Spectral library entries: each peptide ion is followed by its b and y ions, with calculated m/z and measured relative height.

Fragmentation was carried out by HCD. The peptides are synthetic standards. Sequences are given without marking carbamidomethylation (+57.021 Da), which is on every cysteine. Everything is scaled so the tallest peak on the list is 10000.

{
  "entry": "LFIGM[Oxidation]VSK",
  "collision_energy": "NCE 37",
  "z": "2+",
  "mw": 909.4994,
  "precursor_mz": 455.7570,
  "ions": [[147.113, 2000, "y1"], [234.145, 10000, "y2"], [261.160, 6377, "b2"], [325.681, 125, "y6++"], [333.213, 5376, "y3"], [399.215, 250, "y7++"], [480.249, 1125, "y4"], [537.270, 8125, "y5"], [650.354, 5498, "y6"], [797.423, 1125, "y7"]]
}

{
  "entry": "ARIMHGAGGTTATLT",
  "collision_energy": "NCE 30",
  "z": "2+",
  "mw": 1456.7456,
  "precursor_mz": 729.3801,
  "ions": [[120.066, 270, "y1"], [228.146, 270, "b2"], [233.150, 1351, "y2"], [369.197, 270, "b7++"], [397.708, 270, "b8++"], [426.219, 811, "b9++"], [472.270, 1621, "b4"], [476.743, 2703, "b10++"], [527.267, 4055, "b11++"], [562.785, 7568, "b12++"], [609.329, 2703, "b5"], [613.309, 10000, "b13++"], [666.350, 540, "b6"], [669.851, 2703, "b14++"], [737.388, 1621, "b7"], [794.409, 540, "b8"], [851.430, 811, "b9"], [952.478, 811, "b10"], [986.490, 270, "y11"], [1053.526, 811, "b11"], [1124.563, 2162, "b12"], [1225.611, 1621, "b13"]]
}

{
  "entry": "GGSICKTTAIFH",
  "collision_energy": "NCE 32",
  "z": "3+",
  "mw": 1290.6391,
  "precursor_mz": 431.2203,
  "ions": [[115.050, 1100, "b2"], [156.077, 10000, "y1"], [202.082, 600, "b3"], [294.661, 100, "y5++"], [303.145, 4500, "y2"], [409.232, 300, "y7++"], [416.229, 1200, "y3"], [475.197, 100, "b5"], [487.266, 1500, "y4"], [489.247, 2000, "y8++"], [545.789, 300, "y9++"], [588.314, 1100, "y5"], [589.305, 400, "y10++"], [689.362, 1600, "y6"], [704.340, 100, "b7"], [805.387, 200, "b8"], [817.457, 400, "y7"], [977.487, 400, "y8"]]
}

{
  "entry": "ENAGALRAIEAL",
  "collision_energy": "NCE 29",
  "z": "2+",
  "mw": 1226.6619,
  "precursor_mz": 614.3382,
  "ions": [[132.102, 10000, "y1"], [203.139, 5542, "y2"], [244.093, 3252, "b2"], [315.130, 1085, "b3"], [332.182, 602, "y3"], [448.751, 482, "b9++"], [513.272, 1445, "b10++"], [548.791, 602, "b11++"], [672.404, 1807, "y6"], [712.374, 964, "b7"], [785.488, 2771, "y7"], [856.525, 2048, "y8"], [896.495, 3374, "b9"], [913.547, 4939, "y9"], [984.584, 3855, "y10"], [1025.537, 3494, "b10"], [1096.575, 1687, "b11"]]
}

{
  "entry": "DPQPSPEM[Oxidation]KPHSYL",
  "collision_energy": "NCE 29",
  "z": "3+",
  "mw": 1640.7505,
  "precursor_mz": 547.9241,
  "ions": [[132.102, 600, "y1"], [213.087, 1700, "b2"], [295.165, 600, "y2"], [341.146, 1700, "b3"], [382.197, 200, "y3"], [438.198, 200, "b4"], [446.223, 400, "y7++"], [519.256, 200, "y4"], [525.230, 300, "b5"], [559.271, 5200, "y9++"], [602.787, 1600, "y10++"], [616.309, 900, "y5"], [630.788, 200, "b11++"], [651.313, 10000, "y11++"], [674.304, 400, "b12++"], [715.343, 300, "y12++"], [744.404, 400, "y6"], [891.439, 400, "y7"], [1020.482, 100, "y8"], [1117.535, 600, "y9"]]
}

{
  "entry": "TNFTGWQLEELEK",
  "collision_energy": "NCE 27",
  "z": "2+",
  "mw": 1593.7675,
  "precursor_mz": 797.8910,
  "ions": [[147.113, 1000, "y1"], [216.098, 10000, "b2"], [276.155, 1100, "y2"], [363.166, 3301, "b3"], [389.239, 1100, "y3"], [464.214, 1400, "b4"], [518.282, 1700, "y4"], [521.235, 400, "b5"], [537.777, 200, "y8++"], [566.288, 100, "y9++"], [616.812, 400, "y10++"], [647.325, 2000, "y5"], [690.346, 1400, "y11++"], [707.315, 500, "b6"], [747.367, 200, "y12++"], [760.409, 3201, "y6"], [835.373, 400, "b7"], [888.467, 3799, "y7"], [948.457, 300, "b8"], [1074.547, 3201, "y8"], [1077.500, 100, "b9"], [1131.568, 9399, "y9"], [1206.543, 100, "b10"], [1232.616, 7500, "y10"], [1379.684, 3999, "y11"]]
}

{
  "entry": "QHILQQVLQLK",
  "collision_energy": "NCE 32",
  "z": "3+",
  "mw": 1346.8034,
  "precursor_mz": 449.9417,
  "ions": [[147.113, 2400, "y1"], [246.650, 500, "b4++"], [251.173, 200, "y4++"], [260.197, 4800, "y2"], [266.125, 3899, "b2"], [310.679, 1801, "b5++"], [374.709, 400, "b6++"], [379.209, 6899, "b3"], [388.255, 2400, "y3"], [424.243, 400, "b7++"], [492.293, 3999, "b4"], [501.340, 10000, "y4"], [600.408, 4600, "y5"], [620.352, 2500, "b5"], [728.466, 1500, "y6"], [748.410, 1500, "b6"], [847.478, 300, "b7"]]
}

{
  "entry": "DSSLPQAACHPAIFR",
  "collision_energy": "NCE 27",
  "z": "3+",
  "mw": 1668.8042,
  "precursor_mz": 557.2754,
  "ions": [[175.119, 100, "y1"], [203.066, 300, "b2"], [290.098, 600, "b3"], [302.184, 100, "y5++"], [322.187, 100, "y2"], [403.182, 200, "b4"], [486.248, 200, "y8++"], [521.766, 600, "y9++"], [585.795, 400, "y10++"], [603.361, 700, "y5"], [634.322, 10000, "y11++"], [690.864, 400, "y12++"], [734.380, 700, "y13++"], [740.420, 300, "y6"], [900.451, 200, "y7"], [971.488, 200, "y8"], [1042.525, 500, "y9"]]
}

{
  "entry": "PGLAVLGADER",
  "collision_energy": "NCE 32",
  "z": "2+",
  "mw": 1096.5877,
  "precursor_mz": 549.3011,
  "ions": [[155.081, 6001, "b2"], [175.119, 1200, "y1"], [268.166, 6499, "b3"], [304.162, 7300, "y2"], [339.203, 7900, "b4"], [419.188, 400, "y3"], [438.271, 3799, "b5"], [490.226, 600, "y4"], [547.247, 7998, "y5"], [551.355, 1100, "b6"], [660.331, 10000, "y6"], [759.400, 6099, "y7"], [794.441, 700, "b9"], [830.437, 6299, "y8"], [943.521, 1700, "y9"], [1000.542, 3601, "y10"]]
}

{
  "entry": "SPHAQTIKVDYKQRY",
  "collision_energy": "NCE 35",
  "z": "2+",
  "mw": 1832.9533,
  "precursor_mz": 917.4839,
  "ions": [[182.081, 100, "y1"], [185.092, 800, "b2"], [322.151, 4500, "b3"], [338.182, 600, "y2"], [393.188, 2400, "b4"], [466.241, 900, "y3"], [521.247, 1300, "b5"], [550.298, 400, "y8++"], [594.336, 2000, "y4"], [606.840, 200, "y9++"], [622.294, 900, "b6"], [657.364, 300, "y10++"], [721.394, 900, "y11++"], [735.378, 800, "b7"], [756.912, 2400, "y12++"], [757.399, 10000, "y5"], [825.442, 9902, "y13++"], [826.947, 500, "b14++"], [863.473, 200, "b8"], [872.426, 2900, "y6"], [873.968, 1801, "y14++"], [962.542, 200, "b9"], [971.495, 3601, "y7"], [1077.569, 600, "b10"], [1099.589, 6001, "y8"], [1212.674, 3101, "y9"], [1313.721, 4500, "y10"], [1441.780, 4199, "y11"], [1496.786, 200, "b13"], [1512.817, 4600, "y12"], [1649.876, 1300, "y13"]]
}

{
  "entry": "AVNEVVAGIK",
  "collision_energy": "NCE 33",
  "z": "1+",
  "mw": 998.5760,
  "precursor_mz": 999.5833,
  "ions": [[147.113, 1300, "y1"], [171.113, 700, "b2"], [260.197, 400, "y2"], [285.156, 2200, "b3"], [317.218, 2800, "y3"], [388.255, 7402, "y4"], [414.198, 10000, "b4"], [487.324, 5898, "y5"], [513.267, 9102, "b5"], [586.392, 2100, "y6"], [612.335, 2700, "b6"], [683.372, 1300, "b7"], [715.435, 700, "y7"], [740.394, 3000, "b8"], [829.478, 1200, "y8"], [853.478, 800, "b9"]]
}

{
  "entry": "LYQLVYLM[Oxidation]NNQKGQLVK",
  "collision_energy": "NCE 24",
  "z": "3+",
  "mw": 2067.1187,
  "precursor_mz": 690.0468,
  "ions": [[147.113, 500, "y1"], [246.181, 300, "y2"], [277.155, 3501, "b2"], [359.265, 200, "y3"], [405.213, 5000, "b3"], [514.796, 400, "y9++"], [518.297, 2000, "b4"], [544.345, 300, "y5"], [588.314, 1700, "y10++"], [617.366, 1100, "b5"], [644.856, 3000, "y11++"], [672.440, 100, "y6"], [726.387, 10000, "y12++"], [775.922, 8501, "y13++"], [780.429, 200, "b6"], [832.464, 8501, "y14++"], [893.513, 100, "b7"], [896.493, 8501, "y15++"], [978.025, 1100, "y16++"], [1028.585, 200, "y9"], [1175.620, 200, "y10"]]
}

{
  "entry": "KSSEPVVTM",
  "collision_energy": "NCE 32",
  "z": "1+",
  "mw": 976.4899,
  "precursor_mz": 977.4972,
  "ions": [[216.134, 500, "b2"], [251.106, 600, "y2"], [350.174, 1600, "y3"], [432.209, 6699, "b4"], [529.262, 1400, "b5"], [546.296, 8101, "y5"], [628.330, 8398, "b6"], [727.398, 10000, "b7"], [828.446, 3201, "b8"]]
}